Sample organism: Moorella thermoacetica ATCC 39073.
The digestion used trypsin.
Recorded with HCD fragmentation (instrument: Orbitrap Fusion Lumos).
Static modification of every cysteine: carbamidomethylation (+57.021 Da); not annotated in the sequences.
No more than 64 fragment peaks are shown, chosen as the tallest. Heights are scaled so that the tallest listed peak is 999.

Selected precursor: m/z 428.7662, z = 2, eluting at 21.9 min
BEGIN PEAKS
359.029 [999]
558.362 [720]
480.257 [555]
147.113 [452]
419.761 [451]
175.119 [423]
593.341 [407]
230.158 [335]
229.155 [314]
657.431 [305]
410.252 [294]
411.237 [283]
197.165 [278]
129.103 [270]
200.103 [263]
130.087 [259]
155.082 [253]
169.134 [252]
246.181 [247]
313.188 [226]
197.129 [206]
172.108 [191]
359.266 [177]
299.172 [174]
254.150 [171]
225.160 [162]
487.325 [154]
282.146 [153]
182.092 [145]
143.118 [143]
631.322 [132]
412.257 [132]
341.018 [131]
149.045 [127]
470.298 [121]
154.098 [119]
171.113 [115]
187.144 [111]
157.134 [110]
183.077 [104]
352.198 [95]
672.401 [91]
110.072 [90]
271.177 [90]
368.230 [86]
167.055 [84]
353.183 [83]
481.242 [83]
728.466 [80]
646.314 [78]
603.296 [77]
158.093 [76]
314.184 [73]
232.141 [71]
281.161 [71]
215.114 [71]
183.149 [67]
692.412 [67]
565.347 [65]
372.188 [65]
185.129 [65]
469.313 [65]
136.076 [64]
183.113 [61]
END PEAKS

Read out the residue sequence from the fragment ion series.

Since the precursor at m/z 428.7662 has charge 2+, its neutral mass is 855.518 Da.

Reading from the C-terminal end, the y series starts at water plus a proton (19.018):
y1 147.113: +128.095 = K
y2 246.181: +99.068 = V
y3 359.266: +113.085 = L/I
y4 487.325: +128.059 = Q
y5 558.362: +71.037 = A
y6 657.431: +99.069 = V
y7 728.466: +71.035 = A
Last y ion to whole peptide (MH+): 128.06 = Q

b-ion ladder, read starting at the N-terminus, from a single proton (1.007):
b2 200.103: +199.096 = perhaps A + Q (order unknown)
b3 299.172: +99.069 = V

The matching peptide is QAVAQLVK; 855.518 Da is its calculated mass. Caveat: nothing in these steps tells L from I.

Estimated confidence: 99%
Annotation:
* 558.362 = y5
* 480.257 = b5-H2O
* 147.113 = y1
* 419.761 = precursor-H2O++
* 593.341 = b6-H2O
* 229.155 = y2-NH3
* 657.431 = y6
* 129.103 = y1-H2O
* 200.103 = b2
* 130.087 = y1-NH3
* 246.181 = y2
* 313.188 = int(AQL)
* 172.108 = a2
* 359.266 = y3
* 299.172 = b3
* 487.325 = y4
* 282.146 = b3-NH3
* 182.092 = b2-H2O
* 143.118 = int(AV-CO)
* 412.257 = int(VAQL)
* 470.298 = y4-NH3
* 171.113 = int(AV)
* 183.077 = b2-NH3
* 352.198 = b4-H2O
* 271.177 = a3
* 353.183 = b4-NH3
* 481.242 = b5-NH3
* 728.466 = y7
* 281.161 = b3-H2O
* 692.412 = b7-H2O
* 469.313 = y4-H2O